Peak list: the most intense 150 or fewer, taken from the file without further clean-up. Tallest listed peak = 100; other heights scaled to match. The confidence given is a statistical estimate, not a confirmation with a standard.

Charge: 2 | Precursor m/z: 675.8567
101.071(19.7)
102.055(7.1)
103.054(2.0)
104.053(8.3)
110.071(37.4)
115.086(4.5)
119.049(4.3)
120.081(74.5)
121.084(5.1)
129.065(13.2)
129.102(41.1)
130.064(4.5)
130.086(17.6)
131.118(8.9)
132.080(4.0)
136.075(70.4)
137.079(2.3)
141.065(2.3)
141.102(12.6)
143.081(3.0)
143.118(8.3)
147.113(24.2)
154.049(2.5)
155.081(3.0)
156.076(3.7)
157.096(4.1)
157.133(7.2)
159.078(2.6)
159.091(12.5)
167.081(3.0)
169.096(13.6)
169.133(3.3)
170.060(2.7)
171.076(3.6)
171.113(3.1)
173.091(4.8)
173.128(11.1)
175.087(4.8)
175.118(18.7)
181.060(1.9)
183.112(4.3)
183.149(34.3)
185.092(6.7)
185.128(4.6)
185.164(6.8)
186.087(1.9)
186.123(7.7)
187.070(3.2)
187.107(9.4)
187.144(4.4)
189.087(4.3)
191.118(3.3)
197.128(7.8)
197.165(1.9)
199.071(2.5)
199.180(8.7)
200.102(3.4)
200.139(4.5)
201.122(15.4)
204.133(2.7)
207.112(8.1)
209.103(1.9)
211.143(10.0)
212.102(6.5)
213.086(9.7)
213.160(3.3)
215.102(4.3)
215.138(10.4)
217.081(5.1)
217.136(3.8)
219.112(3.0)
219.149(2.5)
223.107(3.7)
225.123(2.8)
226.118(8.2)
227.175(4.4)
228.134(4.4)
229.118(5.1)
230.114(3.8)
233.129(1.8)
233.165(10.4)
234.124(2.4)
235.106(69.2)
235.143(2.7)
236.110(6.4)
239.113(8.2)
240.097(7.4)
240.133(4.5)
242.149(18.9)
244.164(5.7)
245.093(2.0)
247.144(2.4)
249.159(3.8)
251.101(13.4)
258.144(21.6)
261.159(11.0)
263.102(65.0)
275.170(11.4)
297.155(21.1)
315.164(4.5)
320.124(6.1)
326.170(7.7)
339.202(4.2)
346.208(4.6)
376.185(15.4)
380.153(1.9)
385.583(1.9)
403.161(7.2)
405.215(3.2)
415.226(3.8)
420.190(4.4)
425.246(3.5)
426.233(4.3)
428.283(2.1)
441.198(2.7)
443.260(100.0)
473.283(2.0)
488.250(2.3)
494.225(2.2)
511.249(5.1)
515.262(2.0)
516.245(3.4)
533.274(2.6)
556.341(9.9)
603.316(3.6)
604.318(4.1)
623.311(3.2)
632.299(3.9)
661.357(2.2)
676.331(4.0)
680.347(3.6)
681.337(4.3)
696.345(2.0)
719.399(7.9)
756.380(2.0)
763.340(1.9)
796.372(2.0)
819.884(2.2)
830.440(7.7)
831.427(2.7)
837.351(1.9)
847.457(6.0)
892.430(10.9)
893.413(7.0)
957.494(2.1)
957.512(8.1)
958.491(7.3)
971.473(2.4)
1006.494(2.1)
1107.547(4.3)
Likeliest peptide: DFLQQYLPAQK - 0.99
PTMs: none
Elemental formula: C63H95N15O18
Explained intensity: 56%
Bond coverage: 9 of 10
Observed mass: 1349.699 Da
Labelled peaks: 147.113 y1, 275.170 y2, 346.208 y3, 443.260 y4, 556.341 y5, 719.399 y6, 847.457 y7, 263.102 b2, 376.185 b3, 632.299 b5, 129.102 y1-H2O, 130.086 y1-NH3, 258.144 y2-NH3, 425.246 y4-H2O, 426.233 y4-NH3, 830.440 y7-NH3, 958.491 y8-NH3, 245.093 b2-H2O, 235.106 a2, 141.102 int PA-CO, 169.096 int PA, 183.149 int LP-CO, 200.102 int AQ, 211.143 int LP, 233.165 int FL-CO, 242.149 int LQ, 261.159 int FL, 297.155 int PAQ, 101.071 imm Q, 120.081 imm F, 136.075 imm Y, 121.084 imm F M+1, 137.079 imm Y M+1, 236.110 a2 M+1

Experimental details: The protein sample was treated with trypsin for digestion. The mass spectrometer used for acquisition was Q Exactive. These are deconvoluted peaks, so an ion of higher charge, the precursor included, can appear at its 1+ m/z.